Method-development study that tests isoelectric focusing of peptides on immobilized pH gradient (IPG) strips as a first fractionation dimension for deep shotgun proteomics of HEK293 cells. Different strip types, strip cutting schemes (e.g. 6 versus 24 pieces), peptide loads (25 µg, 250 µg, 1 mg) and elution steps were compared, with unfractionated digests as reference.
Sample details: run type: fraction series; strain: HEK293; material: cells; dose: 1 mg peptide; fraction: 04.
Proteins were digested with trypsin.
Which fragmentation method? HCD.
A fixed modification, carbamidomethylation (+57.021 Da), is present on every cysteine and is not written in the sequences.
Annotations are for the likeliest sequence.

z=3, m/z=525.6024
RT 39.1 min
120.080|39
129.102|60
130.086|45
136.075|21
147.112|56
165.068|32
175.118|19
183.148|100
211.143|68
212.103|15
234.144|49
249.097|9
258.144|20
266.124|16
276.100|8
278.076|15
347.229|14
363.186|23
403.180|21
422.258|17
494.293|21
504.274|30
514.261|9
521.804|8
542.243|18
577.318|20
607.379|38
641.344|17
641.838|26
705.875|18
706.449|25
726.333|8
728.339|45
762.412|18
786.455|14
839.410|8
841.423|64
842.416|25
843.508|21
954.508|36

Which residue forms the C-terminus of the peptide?
K (lysine).

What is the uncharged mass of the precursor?
1573.785 Da, the result of (m/z minus 1.00728) times 3.

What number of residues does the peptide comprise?
Number of residues: 13.

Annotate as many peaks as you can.
120.080 immonium F, 129.102 y1-H2O, 130.086 y1-NH3, 147.112 y1, 212.103 b2-CH4SO, 234.144 y2, 276.100 b2, 347.229 y3, 422.258 y7²⁺, 494.293 y4, 504.274 parent-CH4SO³⁺, 521.804 y9²⁺, 577.318 y10-H2O²⁺, 607.379 y5, 641.344 y11-H2O²⁺, 641.838 y11-NH3²⁺, 705.875 y12-NH3²⁺, 706.449 y6, 843.508 y7

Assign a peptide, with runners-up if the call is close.
1) M(ox)QQEAQHVLFLSK: 0.99

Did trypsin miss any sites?
No, none.

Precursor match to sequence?
m/z (calc) = 525.6047; error = -4.4 ppm.

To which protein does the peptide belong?
Coiled-coil domain-containing protein 137 (CCDC137, Q6PK04), residues 129 to 141.

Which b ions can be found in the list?
b2.